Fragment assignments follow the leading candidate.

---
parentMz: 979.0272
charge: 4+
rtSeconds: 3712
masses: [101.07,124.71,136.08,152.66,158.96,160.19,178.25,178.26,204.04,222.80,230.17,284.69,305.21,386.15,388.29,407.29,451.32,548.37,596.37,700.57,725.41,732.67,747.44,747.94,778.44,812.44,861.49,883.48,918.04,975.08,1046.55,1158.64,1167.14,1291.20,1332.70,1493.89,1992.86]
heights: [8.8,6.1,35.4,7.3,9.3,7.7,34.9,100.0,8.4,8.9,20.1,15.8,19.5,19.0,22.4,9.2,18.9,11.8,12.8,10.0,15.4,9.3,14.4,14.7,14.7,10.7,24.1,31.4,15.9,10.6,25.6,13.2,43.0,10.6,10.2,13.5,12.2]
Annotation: 451.32 y(1) +K[+304.2071]; 1493.89 y(8); 747.44 y(8)^2; 861.49 y(10)^2 +LD; 918.04 y(11)^2 +L; 1167.14 y(15)^2; 778.44 y(15)^3; 1291.20 y(17)^2 +FT; 596.37 b(2) +K[+304.2071]Y; 725.41 b(3) +E; 812.44 b(4) +S; 883.48 b(5) +A; 1046.55 b(6) +Y; 1332.70 b(9) +GTQ; 1158.64 y(15)-17^2; 386.15 int PC[+57.0215]Q; 101.07 imm(Q); 136.08 imm(Y); 305.21 intact tag; 747.94 y(8)^2 iso1
Hits:
1) K[+304.2071]YESAYGTQFTPC[+57.0215]QLLLDHANNSSK[+304.2071]K[+304.2071] - 0.90
Modifications: a TMTpro tag on K1, carbamidomethylation on C13, a TMTpro tag on K25 and a TMTpro tag on K26
Molecular formula: C155[13C]21H277N39[15N]6O52S
Monoisotopic mass: 3912.0662 Da
Error: +3.5 ppm
Share of listed intensity explained: 55%
Cleavages seen: 11 of 25
Taxon: Mus musculus
Residues the ladder does not order: K1-Y2, G7-Q9, F10-T11, P12-L15, L17-D18, H19-K25

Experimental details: The biological material was derived from Mus musculus. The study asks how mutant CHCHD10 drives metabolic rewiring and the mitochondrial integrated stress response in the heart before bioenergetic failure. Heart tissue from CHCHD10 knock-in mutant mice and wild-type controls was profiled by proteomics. Sample conditions: material: heart. The digesting enzyme was trypsin. The measurements used Orbitrap Fusion Lumos as the mass spectrometer and HCD for fragmentation.